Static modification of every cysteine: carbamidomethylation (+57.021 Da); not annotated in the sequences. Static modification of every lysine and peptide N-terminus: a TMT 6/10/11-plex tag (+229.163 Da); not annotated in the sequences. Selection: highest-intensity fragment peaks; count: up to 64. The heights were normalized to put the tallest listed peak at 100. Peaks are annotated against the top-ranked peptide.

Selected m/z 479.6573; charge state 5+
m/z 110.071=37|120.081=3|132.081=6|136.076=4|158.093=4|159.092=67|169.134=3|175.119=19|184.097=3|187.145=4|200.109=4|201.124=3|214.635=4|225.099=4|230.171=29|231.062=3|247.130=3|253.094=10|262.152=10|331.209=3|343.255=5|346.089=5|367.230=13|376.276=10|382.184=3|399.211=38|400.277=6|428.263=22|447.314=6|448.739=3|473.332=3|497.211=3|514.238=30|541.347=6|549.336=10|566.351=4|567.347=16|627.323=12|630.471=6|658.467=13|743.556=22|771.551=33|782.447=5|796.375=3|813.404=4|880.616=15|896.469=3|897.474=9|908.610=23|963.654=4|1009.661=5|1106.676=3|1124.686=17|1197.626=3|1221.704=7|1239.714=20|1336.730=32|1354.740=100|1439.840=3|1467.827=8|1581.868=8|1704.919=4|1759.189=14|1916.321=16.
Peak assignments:
175.119	y1 +R
262.152	y2 +S
399.211	y3 +H
200.109	y3++
514.238	y4 +D
627.323	y5 +L
813.404	y6 +W
658.467	b2 +AK
771.551	b3 +L
908.610	b4 +H
1009.661	b5 +T
1124.686	b6 +D
1239.714	b7 +D
1354.740	b8 +D
1467.827	b9 +L
1581.868	b10 +N
158.093	y1-NH3
382.184	y3-NH3
497.211	y4-NH3
796.375	y6-NH3
1106.676	b6-H2O
1221.704	b7-H2O
1336.730	b8-H2O
630.471	a2
743.556	a3
880.616	a4
225.099	int. HS
231.062	int. DD
253.094	int. DH
346.089	int. DDD
110.071	imm. H
159.092	imm. W
230.171	intact tag
Best hit: AKLHTDDDLNWLDHSR
Chance of being right: 99%
Molecular formula: C99[13C]8H166N28[15N]2O32
Precursor mass error: +0.3 ppm
Cleavages seen: 14 of 15
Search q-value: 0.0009
Source protein: Talin-2 (TLN2, Q9Y4G6)
Position in protein: 165-180
Organism: Homo sapiens

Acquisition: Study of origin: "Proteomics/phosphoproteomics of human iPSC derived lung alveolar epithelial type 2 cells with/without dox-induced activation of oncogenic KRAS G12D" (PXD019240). Species: Homo sapiens. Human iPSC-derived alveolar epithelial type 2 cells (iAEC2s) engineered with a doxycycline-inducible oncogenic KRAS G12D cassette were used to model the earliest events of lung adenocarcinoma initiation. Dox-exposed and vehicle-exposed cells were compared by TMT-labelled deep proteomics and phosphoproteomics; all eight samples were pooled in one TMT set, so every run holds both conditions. Cleavage enzyme: trypsin. Measured on Q Exactive HF-X. Multiply charged fragments may be listed at their singly charged m/z, since the data were charge-deconvoluted.